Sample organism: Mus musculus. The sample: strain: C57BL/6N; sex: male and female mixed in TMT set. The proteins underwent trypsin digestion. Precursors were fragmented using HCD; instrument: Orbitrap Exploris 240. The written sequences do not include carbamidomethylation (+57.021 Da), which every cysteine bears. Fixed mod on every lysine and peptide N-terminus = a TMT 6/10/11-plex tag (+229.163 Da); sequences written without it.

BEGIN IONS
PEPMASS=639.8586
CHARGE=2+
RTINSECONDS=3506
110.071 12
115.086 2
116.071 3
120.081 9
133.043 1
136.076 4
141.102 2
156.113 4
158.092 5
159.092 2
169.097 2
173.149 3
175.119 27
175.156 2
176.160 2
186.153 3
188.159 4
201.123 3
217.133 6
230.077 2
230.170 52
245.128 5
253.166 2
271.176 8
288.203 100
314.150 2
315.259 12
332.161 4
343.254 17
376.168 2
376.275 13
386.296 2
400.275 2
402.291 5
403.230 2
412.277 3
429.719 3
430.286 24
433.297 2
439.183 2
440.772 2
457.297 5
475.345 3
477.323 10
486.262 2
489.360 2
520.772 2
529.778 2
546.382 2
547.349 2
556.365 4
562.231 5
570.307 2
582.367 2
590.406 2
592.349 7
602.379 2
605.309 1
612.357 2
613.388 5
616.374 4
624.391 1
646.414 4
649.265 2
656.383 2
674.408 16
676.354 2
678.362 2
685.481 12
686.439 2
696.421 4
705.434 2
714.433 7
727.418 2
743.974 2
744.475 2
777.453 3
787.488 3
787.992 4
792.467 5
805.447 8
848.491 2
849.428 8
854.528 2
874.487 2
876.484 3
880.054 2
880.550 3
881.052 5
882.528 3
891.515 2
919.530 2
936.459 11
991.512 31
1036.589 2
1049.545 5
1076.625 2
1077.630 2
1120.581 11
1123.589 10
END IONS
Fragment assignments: 120.081 imm F; 158.092 y1-NH3; 175.119 y1; 217.133 internal-PF-CO; 230.170 whole tag; 245.128 internal-PF; 271.176 y2-NH3; 288.203 y2; 314.150 internal-SPF-H2O; 315.259 a1; 332.161 internal-SPF; 343.254 b1; 376.168 internal-PFM; 402.291 a2; 403.230 y3; 412.277 b2-H2O; 430.286 b2; 562.231 internal-PFMAD; 605.309 y5; 646.414 a4; 674.408 b4; 777.453 a5; 805.447 b5; 848.491 a6; 849.428 y7; 876.484 b6; 936.459 y8; 991.512 b7
Leading candidate: LSPFMADIR
Conf.: almost certain
Modified residues: only the fixed ones; Theoretical neutral mass: 1277.7005 Da; Intensity explained: 61%; Cleavages seen: 7 of 8; From protein: Filamin-A (Flna, Q8BTM8); Organism: Mus musculus; Observed mass: 1277.703 Da
Probably mixed in: ISPEAFKPLVK, charge 3, m/z 639.41; its peaks: 376.275 y1; 475.345 y2; 656.383 b4; 685.481 y4; 727.418 b5; 874.487 b6